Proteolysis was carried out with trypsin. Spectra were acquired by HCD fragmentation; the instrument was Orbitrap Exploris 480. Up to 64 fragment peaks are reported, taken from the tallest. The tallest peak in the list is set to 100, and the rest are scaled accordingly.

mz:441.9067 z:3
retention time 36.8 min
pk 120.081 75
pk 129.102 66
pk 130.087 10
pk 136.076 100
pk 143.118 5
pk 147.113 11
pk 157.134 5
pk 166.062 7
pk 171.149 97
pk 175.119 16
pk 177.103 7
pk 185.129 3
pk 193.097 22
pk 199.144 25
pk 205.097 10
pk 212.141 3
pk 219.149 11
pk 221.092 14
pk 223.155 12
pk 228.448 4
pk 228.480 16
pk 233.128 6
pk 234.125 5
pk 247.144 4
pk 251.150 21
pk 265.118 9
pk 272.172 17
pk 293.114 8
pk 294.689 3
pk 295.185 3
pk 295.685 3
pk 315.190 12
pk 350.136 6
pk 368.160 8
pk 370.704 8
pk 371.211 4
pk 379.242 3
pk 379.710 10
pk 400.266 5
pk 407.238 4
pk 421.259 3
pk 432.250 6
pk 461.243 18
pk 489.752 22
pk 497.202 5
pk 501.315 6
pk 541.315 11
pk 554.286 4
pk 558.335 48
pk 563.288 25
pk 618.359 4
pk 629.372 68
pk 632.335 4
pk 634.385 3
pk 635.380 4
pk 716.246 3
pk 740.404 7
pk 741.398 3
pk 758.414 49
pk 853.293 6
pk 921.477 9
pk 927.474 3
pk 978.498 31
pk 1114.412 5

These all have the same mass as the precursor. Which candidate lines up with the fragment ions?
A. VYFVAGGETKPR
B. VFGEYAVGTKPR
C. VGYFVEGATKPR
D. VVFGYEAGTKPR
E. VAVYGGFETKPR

D: VVFGYEAGTKPR.

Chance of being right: 99%
Annotation:
* 136.076 = immonium Y
* 171.149 = a2+
* 120.081 = immonium F
* 629.372 = y6+
* 758.414 = y7+
* 558.335 = y5+
* 978.498 = y9+
* 563.288 = y10++
* 199.144 = b2+
* 193.097 = internal-GY-CO
* 489.752 = y9++
* 461.243 = y8++
* 272.172 = y2+
* 175.119 = y1+
* 221.092 = internal-GY
* 315.190 = y6++
* 219.149 = internal-VF-CO
* 541.315 = y5-NH3+
* 205.097 = internal-FG
* 379.710 = y7++
* 921.477 = y8+
* 265.118 = internal-YE-CO
* 293.114 = internal-YE
* 370.704 = y7-H2O++
* 368.160 = internal-FGY
* 740.404 = y7-H2O+
* 177.103 = internal-FG-CO
* 501.315 = y4+
* 350.136 = internal-GYE
* 400.266 = y3+
* 497.202 = internal-FGYE
* 247.144 = internal-VF
* 554.286 = y10-H2O++